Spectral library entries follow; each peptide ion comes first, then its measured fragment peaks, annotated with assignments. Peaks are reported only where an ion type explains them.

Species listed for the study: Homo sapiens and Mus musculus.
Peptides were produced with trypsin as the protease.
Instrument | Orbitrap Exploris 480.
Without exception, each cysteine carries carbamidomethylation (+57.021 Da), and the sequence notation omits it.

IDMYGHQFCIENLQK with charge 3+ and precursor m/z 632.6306
120.081 1975 <imm F>
129.102 5420 <y1-18>
130.086 3481 <y1-17>
133.043 1923 <imm C(cam)>
136.075 4802 <imm Y>
147.112 4944 <y1>
167.092 2686 <internal GH-28>
195.087 3965 <internal GH>
201.123 9053 <a2>
229.118 10000 <b2>
257.160 3723 <y2-18>
258.144 6294 <y2-17>
266.124 1652 <internal HQ>
275.171 3701 <y2>
308.106 727 <internal FC>
323.146 2111 <internal GHQ>
339.166 1003 <internal IEN-18>
357.176 1617 <internal IEN>
358.151 2012 <internal YGH>
360.158 803 <b3>
388.255 2292 <y3>
403.164 628 <internal CIE>
470.213 539 <internal GHQF>
485.273 901 <y4-17>
486.208 1222 <internal YGHQ>
489.189 908 <internal MYGH>
502.299 3230 <y4>
517.208 486 <internal CIEN>
581.288 453 <y9-18(2+)>
658.825 1997 <y10(2+)>
687.337 1057 <y11(2+)>
687.835 1089 <y11(2+) 13C>
744.424 2174 <y6>
768.865 1356 <y12(2+)>
891.897 1461 <y14(2+)>
892.401 1770 <y14(2+) 13C>
904.454 2866 <y7>
992.425 479 <b8>
1034.496 756 <y8-17>
1051.522 4248 <y8>
1152.459 1663 <b9>
1162.556 1940 <y9-17>
1179.581 2466 <y9>
1316.639 510 <y10>
1373.656 927 <y11>
1377.556 328 <b11-17>
1508.626 797 <b12>
Estimated probability: 0.99

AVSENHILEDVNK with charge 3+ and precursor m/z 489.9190
129.102 3965 <y1-18>
130.086 1514 <y1-17>
143.118 10000 <a2>
147.112 2480 <y1>
171.112 2214 <b2>
217.082 589 <internal SE>
224.114 363 <internal NH-28>
244.128 884 <y2-17>
252.109 525 <internal NH>
258.144 534 <b3>
261.155 2053 <y2>
358.161 450 <internal LED>
360.224 838 <y3>
365.194 298 <internal NHI>
381.152 228 <internal ENH>
468.184 2004 <internal SENH>
475.249 379 <y4>
484.264 408 <y8(2+)>
541.286 216 <y9(2+)>
604.299 404 <y5>
649.323 1148 <y11(2+)>
717.376 1339 <y6>
830.461 746 <y7>
967.517 225 <y8>
Estimated probability: 0.99